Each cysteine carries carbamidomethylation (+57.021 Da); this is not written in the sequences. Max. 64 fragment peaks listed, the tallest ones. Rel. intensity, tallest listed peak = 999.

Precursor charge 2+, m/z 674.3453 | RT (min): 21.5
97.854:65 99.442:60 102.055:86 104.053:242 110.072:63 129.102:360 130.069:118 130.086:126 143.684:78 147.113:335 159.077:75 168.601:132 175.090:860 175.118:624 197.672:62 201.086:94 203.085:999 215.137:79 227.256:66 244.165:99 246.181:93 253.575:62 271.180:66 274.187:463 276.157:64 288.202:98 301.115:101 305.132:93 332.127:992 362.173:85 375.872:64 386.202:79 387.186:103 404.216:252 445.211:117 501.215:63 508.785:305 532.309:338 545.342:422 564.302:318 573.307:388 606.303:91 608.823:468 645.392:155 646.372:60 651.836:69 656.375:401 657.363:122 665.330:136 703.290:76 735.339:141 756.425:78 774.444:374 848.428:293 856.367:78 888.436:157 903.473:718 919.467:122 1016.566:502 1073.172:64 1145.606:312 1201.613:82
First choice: MAELEEIKQEK
Certainty: 0.99
PTMs: none | Elemental formula: C57H98N14O21S | Share of listed intensity explained: 64% | Cleavages seen: 10 of 10 | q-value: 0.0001 | Organism: Psylliodes chrysocephalus | Measured neutral mass: 1346.676 Da | Order not shown by the fragments: none
Fragment ions:
97.854 65 unassigned
99.442 60 unassigned
102.055 86 imm E
104.053 242 imm M
110.072 63 unassigned
129.102 360 y1-18
130.069 118 unassigned
130.086 126 y1-17
143.684 78 unassigned
147.113 335 y1
159.077 75 unassigned
168.601 132 unassigned
175.090 860 a2
175.118 624 unassigned
197.672 62 unassigned
201.086 94 int(AE)
203.085 999 b2
215.137 79 unassigned
227.256 66 unassigned
244.165 99 unassigned
246.181 93 unassigned
253.575 62 unassigned
271.180 66 unassigned
274.187 463 unassigned
276.157 64 y2
288.202 98 unassigned
301.115 101 unassigned
305.132 93 unassigned
332.127 992 b3
362.173 85 unassigned
375.872 64 unassigned
386.202 79 y3-18
387.186 103 y3-17
404.216 252 y3
445.211 117 b4
501.215 63 unassigned
508.785 305 y8^2
532.309 338 y4
545.342 422 unassigned
564.302 318 y9-18^2
573.307 388 y9^2
606.303 91 unassigned
608.823 468 y10^2
645.392 155 y5
646.372 60 unassigned
651.836 69 unassigned
656.375 401 unassigned
657.363 122 unassigned
665.330 136 unassigned
703.290 76 b6
735.339 141 unassigned
756.425 78 y6-18
774.444 374 y6
848.428 293 unassigned
856.367 78 unassigned
888.436 157 unassigned
903.473 718 y7
919.467 122 unassigned
1016.566 502 y8
1073.172 64 unassigned
1145.606 312 y9
1201.613 82 unassigned
Probable co-eluting peptide: GENQAIEYNGPR, charge 2, m/z 674.32; its peaks: y1 175.118, b3 301.115, y5 606.303, y6 735.339, y7 848.428, y8 919.467

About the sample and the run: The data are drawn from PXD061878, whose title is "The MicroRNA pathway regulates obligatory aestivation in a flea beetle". organism=Psylliodes chrysocephalus. The sample: material: whole body, adult females (pool of 4). Digestion was done with trypsin. Fragment spectra were generated by HCD and measured on Q Exactive.